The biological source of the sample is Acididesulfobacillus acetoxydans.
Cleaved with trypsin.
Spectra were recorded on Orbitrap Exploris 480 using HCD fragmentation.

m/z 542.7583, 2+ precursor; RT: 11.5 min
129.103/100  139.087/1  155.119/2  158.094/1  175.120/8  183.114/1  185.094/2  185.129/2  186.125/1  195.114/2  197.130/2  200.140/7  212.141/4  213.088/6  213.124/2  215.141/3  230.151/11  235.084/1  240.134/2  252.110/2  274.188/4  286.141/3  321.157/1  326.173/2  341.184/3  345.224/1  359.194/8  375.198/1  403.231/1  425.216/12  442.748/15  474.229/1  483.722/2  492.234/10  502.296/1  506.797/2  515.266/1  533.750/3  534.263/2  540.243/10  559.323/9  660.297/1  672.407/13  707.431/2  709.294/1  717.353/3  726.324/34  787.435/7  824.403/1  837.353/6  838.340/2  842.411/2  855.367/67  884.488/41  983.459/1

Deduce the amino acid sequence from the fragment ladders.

Given a precursor m/z of 542.7583 and a charge of 2+, the neutral mass equals 1083.502 Da.

From the C-terminus, the y series, with water plus one proton (19.018) as its origin:
y1 175.120: +156.102 = R
y3 425.216: +250.096 = a mass that would fit C + F, or S + Y
y4 540.243: +115.027 = D
y5 726.324: +186.081 = W
y6 855.367: +129.043 = E
y7 983.459: +128.092 = K
Subtract the last y ion from the whole peptide (MH+): 101.05 = T

b ladder (N-terminus first), start = proton (1.007):
b2 230.151: +229.144 = a mass that would fit K + T
b3 359.194: +129.043 = E
b5 660.297: +301.103 = a mass that would fit D + W
What is left from the last b ion to MH+ less water: 406.20 = a gap of unknown composition

Combined: TKEWD{250.096}R. These steps give only the mass of each gap.

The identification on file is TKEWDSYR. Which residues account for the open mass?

250.096: SY, 250.095 by calculation
Peptide mass: 1083.499 Da (calculated).

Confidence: 99%
Assignments: 158.09 [y1-NH3]; 175.12 [y1]; 212.14 [b2-H2O]; 213.12 [b2-NH3]; 230.15 [b2]; 321.16 [y2-NH3]; 341.18 [b3-H2O]; 359.19 [b3]; 425.22 [y3]; 483.72 [y7-NH3(2+)]; 492.23 [y7(2+)]; 533.75 [precursor-H2O(2+)]; 540.24 [y4]; 660.30 [b5]; 709.29 [y5-NH3]; 726.32 [y5]; 837.35 [y6-H2O]; 838.34 [y6-NH3]; 855.37 [y6]; 983.46 [y7]
Probable co-eluting peptide: AKPDLGVEVR (2+, m/z 542.31): 200.14 [b2]; 274.19 [y2]; 403.23 [y3]; 559.32 [y5]; 672.41 [y6]; 787.44 [y7]; 884.49 [y8]